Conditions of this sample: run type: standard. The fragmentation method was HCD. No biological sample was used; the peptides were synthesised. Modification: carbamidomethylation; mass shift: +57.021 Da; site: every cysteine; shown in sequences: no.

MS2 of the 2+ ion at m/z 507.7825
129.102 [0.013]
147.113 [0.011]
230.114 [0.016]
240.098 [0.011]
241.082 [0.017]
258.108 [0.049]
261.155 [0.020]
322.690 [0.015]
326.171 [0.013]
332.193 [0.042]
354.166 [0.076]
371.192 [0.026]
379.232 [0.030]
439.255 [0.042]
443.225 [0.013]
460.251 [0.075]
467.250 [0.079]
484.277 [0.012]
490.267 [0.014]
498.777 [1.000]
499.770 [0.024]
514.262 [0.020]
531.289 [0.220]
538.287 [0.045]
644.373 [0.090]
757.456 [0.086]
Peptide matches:
- QELLAQANK (99%)
Mods: none
Theoretical neutral mass: 1013.5506 Da
Mass error: -0.1 ppm
Intensity explained: 96%
Cleavages seen: 7 of 8
Order taken from the database: Q1-E2
Labelled peaks: 129.102 (y1-H2O) | 147.113 (y1) | 230.114 (a2) | 240.098 (b2-H2O) | 241.082 (b2-NH3) | 258.108 (b2) | 261.155 (y2) | 322.690 (y6++) | 332.193 (y3) | 354.166 (b3-NH3) | 371.192 (b3) | 379.232 (y7++) | 443.225 (y4-NH3) | 460.251 (y4) | 467.250 (b4-NH3) | 484.277 (b4) | 498.777 (precursor-H2O++) | 514.262 (y5-NH3) | 531.289 (y5) | 538.287 (b5-NH3) | 644.373 (y6) | 757.456 (y7)